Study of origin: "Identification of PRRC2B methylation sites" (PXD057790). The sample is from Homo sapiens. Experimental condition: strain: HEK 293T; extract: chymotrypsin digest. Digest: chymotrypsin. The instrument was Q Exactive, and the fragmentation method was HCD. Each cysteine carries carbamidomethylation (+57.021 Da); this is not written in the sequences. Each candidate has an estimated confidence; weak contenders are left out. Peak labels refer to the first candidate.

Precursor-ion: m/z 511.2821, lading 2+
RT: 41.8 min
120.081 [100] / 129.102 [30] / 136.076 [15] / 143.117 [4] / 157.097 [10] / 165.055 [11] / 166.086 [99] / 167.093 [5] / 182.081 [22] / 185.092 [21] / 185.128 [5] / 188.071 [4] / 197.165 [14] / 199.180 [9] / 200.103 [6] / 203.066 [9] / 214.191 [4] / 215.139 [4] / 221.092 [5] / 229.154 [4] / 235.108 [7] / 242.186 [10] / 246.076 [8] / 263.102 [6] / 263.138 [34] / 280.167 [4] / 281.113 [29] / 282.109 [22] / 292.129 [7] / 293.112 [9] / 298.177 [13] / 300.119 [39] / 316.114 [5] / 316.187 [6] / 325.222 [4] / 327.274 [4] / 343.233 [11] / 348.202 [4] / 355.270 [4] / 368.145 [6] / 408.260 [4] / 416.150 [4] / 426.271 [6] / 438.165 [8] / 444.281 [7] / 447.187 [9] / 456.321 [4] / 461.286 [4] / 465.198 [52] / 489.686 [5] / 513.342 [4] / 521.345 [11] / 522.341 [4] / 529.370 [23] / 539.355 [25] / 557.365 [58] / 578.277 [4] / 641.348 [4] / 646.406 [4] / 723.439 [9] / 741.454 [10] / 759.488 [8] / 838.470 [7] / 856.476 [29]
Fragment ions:
y(1) +F 166.086
y(2) +D 281.113
y(3) +S 368.145
y(4) +P 465.198
y(5) +L 578.277
b(2) +KL 242.186
b(3) +T 343.233
b(4) +T 444.281
b(5) +L 557.365
b(7) +PS 741.454
b(8) +D 856.476
y(2)-H2O 263.102
y(4)-H2O 447.187
b(3)-H2O 325.222
b(4)-H2O 426.271
b(5)-H2O 539.355
b(7)-H2O 723.439
b(8)-H2O 838.470
a(2) 214.191
a(5) 529.370
int(PS-CO) 157.097
int(PS) 185.092
int(SD) 203.066
int(LT) 215.139
int(LPS-H2O) 280.167
int(PSD-H2O) 282.109
int(LPS) 298.177
int(PSD) 300.119
int(LTT) 316.187
F immonium 120.081
Candidates:
- KLTTLPSDF (0.99)
Modified residues: none
Elemental formula: C47H76N10O15
Theoretical neutral mass: 1020.5492 Da
Intensity explained: 70%
Bond coverage: 7 of 8
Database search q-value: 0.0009
Source protein: Leucine-rich repeat-containing protein 59 (LRRC59, Q96AG4)
Position in protein: 50-58
Order not fixed by the main ion series: K1-L2